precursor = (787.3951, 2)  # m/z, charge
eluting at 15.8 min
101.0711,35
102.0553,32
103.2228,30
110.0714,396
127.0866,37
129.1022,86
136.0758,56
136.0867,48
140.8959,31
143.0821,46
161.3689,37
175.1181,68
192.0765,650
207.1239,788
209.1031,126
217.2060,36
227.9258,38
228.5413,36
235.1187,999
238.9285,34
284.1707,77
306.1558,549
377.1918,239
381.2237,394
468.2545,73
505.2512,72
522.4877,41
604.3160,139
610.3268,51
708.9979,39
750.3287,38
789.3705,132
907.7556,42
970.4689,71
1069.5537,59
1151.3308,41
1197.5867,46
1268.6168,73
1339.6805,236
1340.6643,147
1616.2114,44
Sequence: [Delta:H(2)C(2)]-AHAAQVTC[Carbamidomethyl]VAASPHK (90%)
Modified residues: an acetaldehyde adduct on the N-terminus and carbamidomethylation on C8; Theoretical neutral mass: 1572.7831 Da; Intensity explained: 73%; Cleavages seen: 9 of 14; Species: Homo sapiens; Neutral mass: 1572.776 Da
Assigned peaks: 101.07 (immonium Q), 110.07 (immonium H), 129.10 (y1-H2O), 143.08 (internal-AA), 207.12 (a2), 209.10 (internal-HA), 235.12 (b2), 284.17 (y2), 306.16 (b3), 377.19 (b4), 381.22 (y3), 468.25 (y4), 505.25 (b5), 604.32 (b6), 610.33 (y6), 970.47 (y9), 1069.55 (y10), 1197.59 (y11), 1268.62 (y12), 1339.68 (y13)

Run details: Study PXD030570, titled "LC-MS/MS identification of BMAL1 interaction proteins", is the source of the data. Organism of origin: Homo sapiens. The digest was prepared with trypsin. Tandem mass spectra were obtained on Q Exactive by means of HCD fragmentation.